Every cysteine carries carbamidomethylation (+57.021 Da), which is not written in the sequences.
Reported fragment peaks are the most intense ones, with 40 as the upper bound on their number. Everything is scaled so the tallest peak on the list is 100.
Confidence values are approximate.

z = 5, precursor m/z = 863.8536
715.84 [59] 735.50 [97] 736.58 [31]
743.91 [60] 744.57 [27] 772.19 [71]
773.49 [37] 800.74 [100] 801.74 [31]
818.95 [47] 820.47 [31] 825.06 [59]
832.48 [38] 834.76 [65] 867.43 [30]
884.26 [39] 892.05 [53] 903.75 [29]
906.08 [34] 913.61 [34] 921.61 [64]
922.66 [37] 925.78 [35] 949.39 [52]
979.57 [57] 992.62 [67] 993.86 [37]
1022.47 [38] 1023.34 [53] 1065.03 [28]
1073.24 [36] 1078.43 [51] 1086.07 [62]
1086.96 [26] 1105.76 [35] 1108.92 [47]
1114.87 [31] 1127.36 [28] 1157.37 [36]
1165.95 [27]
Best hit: unidentified
Neutral mass: 4314.232 Da

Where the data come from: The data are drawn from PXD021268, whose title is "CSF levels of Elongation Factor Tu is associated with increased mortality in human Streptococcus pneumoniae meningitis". Taxonomy: Homo sapiens. Experimental condition: material: cerebrospinal fluid; clinical group: pneumococcal meningitis; time: hospital admission, before antibiotics. Cleaved with trypsin. The measurements used LTQ Orbitrap as the mass spectrometer and CID for fragmentation. Low-resolution MS/MS; allow 0.5 m/z on fragment masses.